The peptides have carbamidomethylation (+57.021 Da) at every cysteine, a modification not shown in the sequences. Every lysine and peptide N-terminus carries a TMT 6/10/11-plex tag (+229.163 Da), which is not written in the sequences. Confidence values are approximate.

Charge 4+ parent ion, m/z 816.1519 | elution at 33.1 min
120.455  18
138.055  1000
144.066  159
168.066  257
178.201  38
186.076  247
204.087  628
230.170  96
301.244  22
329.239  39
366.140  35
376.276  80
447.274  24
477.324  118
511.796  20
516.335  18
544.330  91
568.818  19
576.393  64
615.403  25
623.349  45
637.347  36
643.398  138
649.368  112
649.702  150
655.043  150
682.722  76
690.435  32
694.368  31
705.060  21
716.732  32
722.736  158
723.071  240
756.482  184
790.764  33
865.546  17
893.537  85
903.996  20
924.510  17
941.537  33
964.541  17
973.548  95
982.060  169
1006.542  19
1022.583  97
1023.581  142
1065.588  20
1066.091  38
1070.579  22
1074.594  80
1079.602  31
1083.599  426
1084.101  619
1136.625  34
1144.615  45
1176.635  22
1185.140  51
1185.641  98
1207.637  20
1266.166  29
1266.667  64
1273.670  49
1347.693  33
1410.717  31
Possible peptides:
1) VSQVLHEGGHN(HexNAc4Hex3)VTK (90%)
Mods: an N-glycan of composition HexNAc4Hex3 on N11; Molecular formula: C130[13C]8H227N27[15N]2O60; Calculated monoisotopic mass: 3260.5812 Da; Precursor mass error: -0.8 ppm; Share of listed intensity explained: 83%; Bond coverage: 12 of 13; Neutral mass: 3260.578 Da; Order taken from the database: S2-Q3
Assignments: 138.055 -> ox HexNAc fragment, 144.066 -> ox HexNAc fragment, 168.066 -> ox HexNAc-2H2O, 186.076 -> ox HexNAc-H2O, 204.087 -> ox HexNAc, 230.170 -> tag ion, 301.244 -> a1, 329.239 -> b1, 366.140 -> ox HexHexNAc, 376.276 -> y1, 447.274 -> b6++, 477.324 -> y2, 511.796 -> b7++, 516.335 -> a3, 544.330 -> b3, 568.818 -> b9++, 576.393 -> y3, 615.403 -> a4, 637.347 -> b10++, 643.398 -> b4, 655.043 -> Y0+++, 690.435 -> y4, 694.368 -> b11++, 722.736 -> Y1+++, 723.071 -> Y1+++ 13C, 756.482 -> b5, 865.546 -> a6, 893.537 -> b6, 924.510 -> y7-NH3, 941.537 -> y7, 982.060 -> Y0++, 1022.583 -> b7, 1070.579 -> y8, 1079.602 -> b8, 1083.599 -> Y1++, 1084.101 -> Y1++ 13C, 1136.625 -> b9, 1185.140 -> Y2++, 1185.641 -> Y2++ 13C, 1207.637 -> y9, 1266.166 -> Y3++, 1266.667 -> Y3++ 13C

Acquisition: Origin (species): Mus musculus. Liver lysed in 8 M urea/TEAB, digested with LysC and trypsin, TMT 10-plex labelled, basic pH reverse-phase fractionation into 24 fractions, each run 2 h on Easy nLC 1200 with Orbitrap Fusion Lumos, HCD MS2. Sample details: run type: fraction series; material: liver; genotype: Hlcs floxed; time: 24 h fasted; tmt mix: eGFP-injected control and iCre-injected Hlcs liver knockout; fraction: 3. For digestion, trypsin was used. Instrument: Orbitrap Fusion Lumos (fragmentation by HCD).